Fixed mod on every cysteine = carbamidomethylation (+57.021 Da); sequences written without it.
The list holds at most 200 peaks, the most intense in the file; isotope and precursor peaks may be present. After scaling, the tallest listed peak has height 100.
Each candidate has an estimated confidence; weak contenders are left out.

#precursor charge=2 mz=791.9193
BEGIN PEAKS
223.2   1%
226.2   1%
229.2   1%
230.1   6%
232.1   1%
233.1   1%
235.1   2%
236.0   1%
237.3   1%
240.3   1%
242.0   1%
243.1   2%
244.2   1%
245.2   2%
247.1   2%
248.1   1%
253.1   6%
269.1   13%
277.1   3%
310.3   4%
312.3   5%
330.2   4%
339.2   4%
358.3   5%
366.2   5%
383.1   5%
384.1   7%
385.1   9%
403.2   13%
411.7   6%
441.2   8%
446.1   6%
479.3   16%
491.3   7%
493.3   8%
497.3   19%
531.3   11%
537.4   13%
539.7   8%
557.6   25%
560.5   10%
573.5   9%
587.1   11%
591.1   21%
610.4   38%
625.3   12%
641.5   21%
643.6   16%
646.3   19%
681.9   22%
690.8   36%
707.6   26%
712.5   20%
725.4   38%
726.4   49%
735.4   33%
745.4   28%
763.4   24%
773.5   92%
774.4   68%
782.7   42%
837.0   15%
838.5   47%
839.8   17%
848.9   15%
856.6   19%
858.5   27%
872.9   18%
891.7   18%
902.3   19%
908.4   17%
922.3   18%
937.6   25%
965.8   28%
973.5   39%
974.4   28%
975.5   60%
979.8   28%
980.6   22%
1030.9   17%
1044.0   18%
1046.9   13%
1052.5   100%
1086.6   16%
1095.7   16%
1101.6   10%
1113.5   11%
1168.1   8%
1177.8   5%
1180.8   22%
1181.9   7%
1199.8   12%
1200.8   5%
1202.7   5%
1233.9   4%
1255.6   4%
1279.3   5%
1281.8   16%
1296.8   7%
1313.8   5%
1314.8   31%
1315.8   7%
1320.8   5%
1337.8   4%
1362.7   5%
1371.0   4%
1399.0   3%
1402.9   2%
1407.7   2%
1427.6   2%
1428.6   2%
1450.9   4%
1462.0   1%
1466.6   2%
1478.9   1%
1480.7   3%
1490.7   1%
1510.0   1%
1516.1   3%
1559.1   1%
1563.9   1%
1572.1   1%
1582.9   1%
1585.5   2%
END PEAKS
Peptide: SDVTKDVIDILDHL (confidence 99%)
Modifications: none
Theoretical neutral mass: 1581.8250 Da
Intensity explained: 46%
Backbone bonds with an ion: 12 of 13
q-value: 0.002
Protein match: Adenylate kinase (adk, P65201)
Residues: 202-215
Observed mass: 1581.824 Da
Stretches of unproven order: S1-D2
Matched peaks: 269.1 [y2], 384.1 [y3], 497.3 [y4], 610.4 [y5], 725.4 [y6], 838.5 [y7], 937.6 [y8], 1052.5 [y9], 1180.8 [y10], 591.1 [y10++], 1281.8 [y11], 641.5 [y11++], 690.8 [y12++], 403.2 [b4], 531.3 [b5], 646.3 [b6], 745.4 [b7], 858.5 [b8], 973.5 [b9], 1086.6 [b10], 1199.8 [b11], 1314.8 [b12], 726.4 [b13++], 366.2 [y3-H2O], 479.3 [y4-H2O], 1362.7 [y12-H2O], 681.9 [y12-H2O++], 1296.8 [b12-H2O], 782.7 [parent-H2O++], 974.4 [b9 iso1], 1181.9 [y10 iso1], 1200.8 [b11 iso1], 1315.8 [b12 iso1]

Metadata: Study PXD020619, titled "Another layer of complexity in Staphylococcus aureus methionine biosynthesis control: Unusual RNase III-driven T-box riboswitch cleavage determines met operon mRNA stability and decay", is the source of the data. The sample originates from Staphylococcus aureus subsp. aureus str. Newman. Sample conditions: strain: Newman; material: cells; medium: chemically defined medium without methionine; treatment: methionine addition after methionine deprivation; dose: 10 mM methionine. Digestion: trypsin. Fragments were measured at unit resolution, so match them within 0.5 m/z.